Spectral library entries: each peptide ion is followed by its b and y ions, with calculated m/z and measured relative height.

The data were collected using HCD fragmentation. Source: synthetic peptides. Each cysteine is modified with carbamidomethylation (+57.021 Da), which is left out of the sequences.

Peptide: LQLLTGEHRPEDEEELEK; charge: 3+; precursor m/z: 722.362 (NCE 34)
- 147.1128=22 "y1"
- 242.1499=100 "b2"
- 276.1554=12 "y2"
- 355.2340=30 "b3"
- 389.2395=11 "y3"
- 518.2820=6 "y4"
- 705.8284=18 "y11^2+"
- 770.3497=3 "y12^2+"
- 776.3672=9 "y6"
- 798.8605=25 "y13^2+"
- 849.3843=60 "y14^2+"
- 891.3942=4 "y7"
- 905.9263=56 "y15^2+"
- 962.4683=84 "y16^2+"
- 1009.9869=2 "b17^2+"
- 1020.4368=3 "y8"
- 1026.4977=3 "y17^2+"
- 1117.4895=11 "y9"
- 1410.6495=2 "y11"

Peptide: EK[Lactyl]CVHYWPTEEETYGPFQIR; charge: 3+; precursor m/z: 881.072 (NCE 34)
- 175.1190=17 "y1"
- 288.2030=8 "y2"
- 330.1660=7 "b2"
- 330.6950=7 "y5^2+"
- 359.2057=1 "y6^2+"
- 416.2616=8 "y3"
- 440.7374=2 "y7^2+"
- 563.3300=6 "y4"
- 660.3828=39 "y5"
- 717.4042=100 "y6"
- 880.4676=55 "y7"
- 981.5153=35 "y8"
- 1110.5579=18 "y9"
- 1239.6005=14 "y10"
- 1368.6431=7 "y11"
- 1469.6907=6 "y12"
- 1566.7434=4 "y13"

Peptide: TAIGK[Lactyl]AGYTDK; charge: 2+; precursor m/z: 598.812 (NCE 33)
- 147.1128=6 "y1"
- 173.0921=41 "b2"
- 262.1397=8 "y2"
- 272.1605=1 "b5^2+"
- 286.1761=5 "b3"
- 343.1976=1 "b4"
- 363.1874=13 "y3"
- 427.7163=3 "y7^2+"
- 456.2271=1 "y8^2+"
- 468.2453=1 "b9^2+"
- 512.7691=7 "y9^2+"
- 526.2507=6 "y4"
- 543.3137=1 "b5"
- 583.2722=24 "y5"
- 654.3093=45 "y6"
- 834.4356=1 "b8"
- 854.4254=15 "y7"
- 911.4469=100 "y8"
- 1024.5310=35 "y9"
- 1095.5681=3 "y10"

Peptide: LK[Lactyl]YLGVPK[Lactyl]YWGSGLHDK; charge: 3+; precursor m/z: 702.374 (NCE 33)
- 147.1128=54 "y1"
- 262.1397=15 "y2"
- 314.2074=71 "b2"
- 399.1987=41 "y3"
- 477.2708=30 "b3"
- 569.3042=14 "y5"
- 647.3763=23 "b5"
- 680.3383=99 "y11^2+"
- 713.3577=86 "y7"
- 746.4447=54 "b6"
- 899.4370=89 "y8"
- 1062.5004=86 "y9"
- 1262.6165=26 "y10"
- 1359.6692=100 "y11"